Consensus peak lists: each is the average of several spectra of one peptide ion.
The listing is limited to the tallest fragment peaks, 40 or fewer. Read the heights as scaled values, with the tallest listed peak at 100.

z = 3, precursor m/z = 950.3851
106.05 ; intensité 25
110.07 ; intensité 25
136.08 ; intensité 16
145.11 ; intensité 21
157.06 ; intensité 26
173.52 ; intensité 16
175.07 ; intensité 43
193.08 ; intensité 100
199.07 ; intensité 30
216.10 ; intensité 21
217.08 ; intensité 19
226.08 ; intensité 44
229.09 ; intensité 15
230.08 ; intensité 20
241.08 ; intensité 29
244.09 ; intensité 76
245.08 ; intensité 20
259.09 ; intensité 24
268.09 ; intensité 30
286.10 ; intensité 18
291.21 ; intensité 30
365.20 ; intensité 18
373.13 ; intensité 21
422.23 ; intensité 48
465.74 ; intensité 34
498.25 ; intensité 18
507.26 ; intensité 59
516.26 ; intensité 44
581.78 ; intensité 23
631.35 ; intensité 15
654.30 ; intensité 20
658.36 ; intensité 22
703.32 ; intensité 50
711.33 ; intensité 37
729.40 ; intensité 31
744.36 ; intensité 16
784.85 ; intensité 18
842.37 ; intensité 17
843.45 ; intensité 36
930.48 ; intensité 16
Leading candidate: (itraq4)-DRELANSTM(ox)ENFNENDDENEESS - high
Elemental formula: C108[13C]3H169N32[15N]O53S
Monoisotopic mass: 2848.1335 Da
Order not fixed by the main ion series: D1-L4, M9-E10, N13-E21
Annotation: y1 at 106.05, whole tag at 145.11, y2-H2O at 175.07, y2 at 193.08, int ES-H2O at 199.07, int EN-CO at 216.10, int ES at 217.08, int EN-H2O at 226.08, int ND at 230.08, int EE-H2O at 241.08, int EN at 244.09, int DE at 245.08, int EE at 259.09, b5^2+ at 365.20, int ENE at 373.13, b6^2+ at 422.23, b7^2+ at 465.74, b8-H2O^2+ at 507.26, b8^2+ at 516.26, b10^2+ at 654.30, b4 at 658.36, b11^2+ at 711.33, b5 at 729.40, b12^2+ at 784.85, b6 at 843.45, b7 at 930.48

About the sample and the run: The specimen is from Plasmodium falciparum. Fragmentation by HCD.